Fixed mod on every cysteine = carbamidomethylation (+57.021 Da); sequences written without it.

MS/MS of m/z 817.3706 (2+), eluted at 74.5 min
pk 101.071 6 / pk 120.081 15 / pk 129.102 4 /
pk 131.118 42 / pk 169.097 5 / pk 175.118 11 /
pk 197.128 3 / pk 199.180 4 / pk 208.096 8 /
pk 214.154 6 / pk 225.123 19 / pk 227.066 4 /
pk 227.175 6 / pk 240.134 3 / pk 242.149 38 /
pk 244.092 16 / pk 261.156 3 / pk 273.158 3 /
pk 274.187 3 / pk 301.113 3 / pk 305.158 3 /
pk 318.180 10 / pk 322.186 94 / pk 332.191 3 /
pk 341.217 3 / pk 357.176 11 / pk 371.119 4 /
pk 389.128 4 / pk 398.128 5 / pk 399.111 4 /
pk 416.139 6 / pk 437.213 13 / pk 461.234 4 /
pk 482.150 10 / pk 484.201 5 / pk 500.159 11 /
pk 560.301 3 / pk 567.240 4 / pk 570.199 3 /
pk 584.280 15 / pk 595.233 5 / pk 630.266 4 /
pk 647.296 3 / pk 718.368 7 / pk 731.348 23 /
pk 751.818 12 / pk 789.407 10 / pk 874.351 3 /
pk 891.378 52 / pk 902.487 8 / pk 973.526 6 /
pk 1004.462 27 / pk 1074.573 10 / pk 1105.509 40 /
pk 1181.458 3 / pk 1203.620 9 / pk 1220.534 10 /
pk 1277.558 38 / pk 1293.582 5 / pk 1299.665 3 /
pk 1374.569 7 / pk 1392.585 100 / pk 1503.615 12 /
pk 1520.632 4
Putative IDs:
1. IQDGDTLCFFDFR, probability 0.99
PTMs: only the fixed ones; Monoisotopic mass: 1632.7242 Da; Precursor mass error: +1.5 ppm; Backbone bonds with an ion: 12 of 12; Protein: 2,3-bisphosphoglycerate-independent phosphoglycerate mutase (LOC116302246, A0A6P8IKM3); Location: 254-266; Order not shown by the fragments: none
Marked peaks:
pk 101.071 6 (Q immonium) / pk 120.081 15 (F immonium) / pk 129.102 4 (?) /
pk 131.118 42 (?) / pk 169.097 5 (?) / pk 175.118 11 (y1) /
pk 197.128 3 (?) / pk 199.180 4 (?) / pk 208.096 8 (?) /
pk 214.154 6 (a2) / pk 225.123 19 (b2-NH3) / pk 227.066 4 (?) /
pk 227.175 6 (?) / pk 240.134 3 (?) / pk 242.149 38 (b2) /
pk 244.092 16 (internal-QD) / pk 261.156 3 (?) / pk 273.158 3 (?) /
pk 274.187 3 (?) / pk 301.113 3 (internal-QDG) / pk 305.158 3 (y2-NH3) /
pk 318.180 10 (?) / pk 322.186 94 (y2) / pk 332.191 3 (?) /
pk 341.217 3 (?) / pk 357.176 11 (b3) / pk 371.119 4 (?) /
pk 389.128 4 (internal-DGDT) / pk 398.128 5 (?) / pk 399.111 4 (?) /
pk 416.139 6 (internal-QDGD) / pk 437.213 13 (y3) / pk 461.234 4 (?) /
pk 482.150 10 (?) / pk 484.201 5 (?) / pk 500.159 11 (?) /
pk 560.301 3 (?) / pk 567.240 4 (?) / pk 570.199 3 (internal-CFFD) /
pk 584.280 15 (y4) / pk 595.233 5 (?) / pk 630.266 4 (b6) /
pk 647.296 3 (?) / pk 718.368 7 (?) / pk 731.348 23 (y5) /
pk 751.818 12 (y12-H2O^2+) / pk 789.407 10 (?) / pk 874.351 3 (y6-NH3) /
pk 891.378 52 (y6) / pk 902.487 8 (?) / pk 973.526 6 (?) /
pk 1004.462 27 (y7) / pk 1074.573 10 (?) / pk 1105.509 40 (y8) /
pk 1181.458 3 (?) / pk 1203.620 9 (?) / pk 1220.534 10 (y9) /
pk 1277.558 38 (y10) / pk 1293.582 5 (?) / pk 1299.665 3 (?) /
pk 1374.569 7 (y11-H2O) / pk 1392.585 100 (y11) / pk 1503.615 12 (y12-NH3) /
pk 1520.632 4 (y12)

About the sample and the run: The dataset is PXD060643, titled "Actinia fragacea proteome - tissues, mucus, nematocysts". Material from Actinia fragacea was analysed. Sample details: material: nematocysts; extract: SDT buffer protein extract, trypsin digest. Digested with trypsin. The instrument was Q Exactive HF.